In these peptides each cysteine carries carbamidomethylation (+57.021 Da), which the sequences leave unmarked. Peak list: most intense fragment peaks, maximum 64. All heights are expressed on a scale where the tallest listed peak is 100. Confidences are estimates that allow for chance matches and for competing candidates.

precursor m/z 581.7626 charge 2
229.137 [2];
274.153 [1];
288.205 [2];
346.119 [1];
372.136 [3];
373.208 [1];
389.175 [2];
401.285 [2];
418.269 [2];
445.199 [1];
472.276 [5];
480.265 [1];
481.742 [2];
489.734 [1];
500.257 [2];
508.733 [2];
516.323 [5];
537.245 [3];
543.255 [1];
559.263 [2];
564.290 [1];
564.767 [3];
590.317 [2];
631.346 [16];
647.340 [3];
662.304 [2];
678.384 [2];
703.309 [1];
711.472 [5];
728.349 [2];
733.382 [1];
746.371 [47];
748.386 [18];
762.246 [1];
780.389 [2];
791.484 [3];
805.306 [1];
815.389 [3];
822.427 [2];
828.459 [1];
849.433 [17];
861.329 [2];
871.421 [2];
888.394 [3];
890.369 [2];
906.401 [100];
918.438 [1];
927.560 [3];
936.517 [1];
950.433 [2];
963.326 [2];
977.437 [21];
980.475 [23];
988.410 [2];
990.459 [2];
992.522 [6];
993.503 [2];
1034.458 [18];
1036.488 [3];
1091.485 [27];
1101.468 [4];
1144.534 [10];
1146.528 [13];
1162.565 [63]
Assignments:
m/z 288.205: y2
m/z 346.119: int(GGAC)
m/z 401.285: y3
m/z 445.199: y7-NH3^2
m/z 508.733: y9-H2O^2
m/z 516.323: y4
m/z 537.245: y10-H2O^2
m/z 631.346: y5
m/z 728.349: y6-H2O
m/z 746.371: y6
m/z 762.246: b8
m/z 888.394: y7-H2O
m/z 906.401: y7
m/z 977.437: y8
m/z 988.410: b10
m/z 1034.458: y9
m/z 1091.485: y10
Candidate: AGGACDDDLIR [0.99]
PTMs: only the fixed ones | Formula: C45H75N15O19S | Calculated monoisotopic mass: 1161.5084 Da | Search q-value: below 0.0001 | Neutral mass: 1161.511 Da

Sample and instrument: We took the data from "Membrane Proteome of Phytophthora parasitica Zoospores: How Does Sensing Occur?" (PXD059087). The biological material was derived from Phytophthora nicotianae. The sample: material: zoospore flagella membrane fraction; time: zoospore stage; medium: V8 liquid medium, then 2% water agar for 7 days, zoospores released in water; extract: membrane-enriched (Mem-PER), SDS-PAGE gel band in-gel tryptic digest. Cleavage enzyme: trypsin. Acquisition instrument: timsTOF Pro.